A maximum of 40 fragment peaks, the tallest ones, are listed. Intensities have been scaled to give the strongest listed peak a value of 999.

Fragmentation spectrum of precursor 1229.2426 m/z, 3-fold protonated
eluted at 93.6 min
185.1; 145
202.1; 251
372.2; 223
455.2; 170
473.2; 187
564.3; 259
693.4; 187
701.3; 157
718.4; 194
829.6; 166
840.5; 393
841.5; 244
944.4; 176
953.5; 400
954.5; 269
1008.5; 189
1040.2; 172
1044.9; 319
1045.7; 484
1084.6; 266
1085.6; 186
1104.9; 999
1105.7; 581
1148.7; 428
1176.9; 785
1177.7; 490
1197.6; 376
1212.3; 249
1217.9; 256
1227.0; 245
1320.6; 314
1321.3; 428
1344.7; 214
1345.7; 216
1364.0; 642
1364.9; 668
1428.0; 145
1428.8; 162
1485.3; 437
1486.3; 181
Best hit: SNSTTQVNQSWTGSPRPAEPTDFLMLFEGSTSGR [0.90]
Modifications: none; Molecular formula: C157H241N45O56S; Monoisotopic mass: 3684.7115 Da; Intensity explained: 56%; Cleavages seen: 15 of 33; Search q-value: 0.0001; Source protein: Centrosomal protein of 131 kDa (Cep131, Q62036); Position in protein: 76-109; Neutral mass: 3684.706 Da; Stretches of unproven order: S1-N2, S3-V7, S10-W11, G13-S14, P15-E19, P20-D22, G29-R34
Ion assignments: {"1104.9": "y20++", "1176.9": "y22++", "1364.0": "y25++", "953.5": "y9+", "840.5": "y8+", "1197.6": "y11+", "954.5": "y9+ iso1", "1084.6": "y10+", "564.3": "y6+", "202.1": "b2+", "1227.0": "y23++", "841.5": "y8+ iso1", "372.2": "b4-H2O+", "1345.7": "y12+ iso1", "1344.7": "y12+", "718.4": "b7+", "693.4": "y7+", "473.2": "b5-H2O+", "1085.6": "y10+ iso1", "829.6": "y15++", "701.3": "b7-NH3+", "1428.0": "y26++", "185.1": "b2-NH3+"}

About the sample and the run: The sample was taken from Mus musculus. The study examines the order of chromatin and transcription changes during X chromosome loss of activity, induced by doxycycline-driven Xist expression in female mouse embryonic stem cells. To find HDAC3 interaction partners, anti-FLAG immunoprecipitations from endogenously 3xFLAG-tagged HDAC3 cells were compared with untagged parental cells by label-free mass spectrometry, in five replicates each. Conditions of this sample: strain: TX1072 female embryonic stem cell line or derived clone; material: embryonic stem cell nuclear extract; extract: anti-FLAG immunoprecipitation, on-bead digest. The protease used was trypsin. Instrument: Orbitrap Fusion (fragmentation by HCD). The fragment scans are low resolution (about ±0.5 m/z).